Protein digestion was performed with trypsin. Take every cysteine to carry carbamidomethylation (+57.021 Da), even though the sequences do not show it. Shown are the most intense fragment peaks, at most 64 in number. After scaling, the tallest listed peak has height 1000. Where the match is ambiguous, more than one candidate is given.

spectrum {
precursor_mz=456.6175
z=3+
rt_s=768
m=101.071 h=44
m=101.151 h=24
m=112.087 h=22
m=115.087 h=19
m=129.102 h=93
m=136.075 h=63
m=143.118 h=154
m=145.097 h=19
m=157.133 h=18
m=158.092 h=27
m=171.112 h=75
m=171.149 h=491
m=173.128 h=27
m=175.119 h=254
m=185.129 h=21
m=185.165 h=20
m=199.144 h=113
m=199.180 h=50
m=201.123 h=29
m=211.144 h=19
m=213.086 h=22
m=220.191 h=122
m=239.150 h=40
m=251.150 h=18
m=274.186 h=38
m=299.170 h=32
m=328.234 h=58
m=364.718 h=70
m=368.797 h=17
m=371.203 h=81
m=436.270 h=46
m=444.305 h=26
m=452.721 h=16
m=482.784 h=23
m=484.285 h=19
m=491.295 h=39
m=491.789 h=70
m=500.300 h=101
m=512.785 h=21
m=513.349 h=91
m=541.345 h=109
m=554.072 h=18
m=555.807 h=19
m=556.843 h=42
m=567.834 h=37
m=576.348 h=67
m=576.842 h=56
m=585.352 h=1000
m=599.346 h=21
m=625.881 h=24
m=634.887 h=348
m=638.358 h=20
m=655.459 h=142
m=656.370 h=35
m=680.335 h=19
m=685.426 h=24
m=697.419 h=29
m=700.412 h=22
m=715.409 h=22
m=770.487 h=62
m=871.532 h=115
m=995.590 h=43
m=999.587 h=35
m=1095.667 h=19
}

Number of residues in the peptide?
Residues: 12.

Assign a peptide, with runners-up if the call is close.
#1 VVGLQTDK(+14.02)PLKR	probable, 90%

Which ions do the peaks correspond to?
y10++ 585.352
a2 171.149
y11++ 634.887
y1 175.119
GL-CO internal 143.118
y5 655.459
y7 871.532
b2 199.144
y8++ 500.300
y4 513.349
GL internal 171.112
y8-NH3++ 491.789
y10-H2O++ 576.348
y6 770.487
y5++ 328.234
y10-NH3++ 576.842
y7++ 436.270
immonium Q 101.071
y9++ 556.843
y8-H2O++ 491.295
y8 999.587
GLQ internal 299.170
y1-NH3 158.092
y11-H2O++ 625.881
immonium R-NH3 112.087
PL internal 211.144

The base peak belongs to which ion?
m/z: 585.352 | Ion: y10++ | Description: the last 10 residues (GLQTDKPLKR), charge 2+

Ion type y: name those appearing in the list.
y1, y4, y5, y6, y7, y8, y9, y10 and y11.

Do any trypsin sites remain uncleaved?
1 skipped, after K11.